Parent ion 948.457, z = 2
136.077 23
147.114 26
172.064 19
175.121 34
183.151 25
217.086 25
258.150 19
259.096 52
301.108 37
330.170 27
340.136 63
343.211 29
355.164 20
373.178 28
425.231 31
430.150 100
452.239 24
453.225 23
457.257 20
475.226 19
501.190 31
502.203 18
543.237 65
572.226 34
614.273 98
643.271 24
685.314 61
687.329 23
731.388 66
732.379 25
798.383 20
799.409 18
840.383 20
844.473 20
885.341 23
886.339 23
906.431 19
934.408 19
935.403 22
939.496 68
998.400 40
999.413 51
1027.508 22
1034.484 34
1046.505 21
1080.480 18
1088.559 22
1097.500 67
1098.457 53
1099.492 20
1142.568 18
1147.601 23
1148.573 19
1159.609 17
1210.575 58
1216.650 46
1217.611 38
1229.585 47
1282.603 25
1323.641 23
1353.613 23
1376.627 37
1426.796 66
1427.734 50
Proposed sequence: GSLDFFSDSFFNSAVQK
Estimated probability: 0.70
Neutral mass: 1894.899 Da
Explained peaks:
136.077 23 unassigned
147.114 26 y1
172.064 19 unassigned
175.121 34 unassigned
183.151 25 unassigned
217.086 25 unassigned
258.150 19 b3
259.096 52 unassigned
301.108 37 unassigned
330.170 27 unassigned
340.136 63 unassigned
343.211 29 unassigned
355.164 20 b4-H2O
373.178 28 b4
425.231 31 unassigned
430.150 100 unassigned
452.239 24 unassigned
453.225 23 unassigned
457.257 20 unassigned
475.226 19 unassigned
501.190 31 unassigned
502.203 18 unassigned
543.237 65 unassigned
572.226 34 unassigned
614.273 98 unassigned
643.271 24 unassigned
685.314 61 unassigned
687.329 23 unassigned
731.388 66 unassigned
732.379 25 unassigned
798.383 20 unassigned
799.409 18 unassigned
840.383 20 unassigned
844.473 20 unassigned
885.341 23 unassigned
886.339 23 unassigned
906.431 19 unassigned
934.408 19 unassigned
935.403 22 unassigned
939.496 68 unassigned
998.400 40 unassigned
999.413 51 unassigned
1027.508 22 y9
1034.484 34 unassigned
1046.505 21 unassigned
1080.480 18 unassigned
1088.559 22 unassigned
1097.500 67 unassigned
1098.457 53 unassigned
1099.492 20 unassigned
1142.568 18 y10
1147.601 23 unassigned
1148.573 19 unassigned
1159.609 17 unassigned
1210.575 58 unassigned
1216.650 46 unassigned
1217.611 38 unassigned
1229.585 47 y11
1282.603 25 unassigned
1323.641 23 unassigned
1353.613 23 unassigned
1376.627 37 y12
1426.796 66 unassigned
1427.734 50 unassigned

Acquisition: The sample derives from Homo sapiens. The sample: strain: HK-2; material: cells; treatment: sodium oxalate. The enzyme used for digestion was trypsin. Fragmentation by HCD; spectra measured on Q Exactive.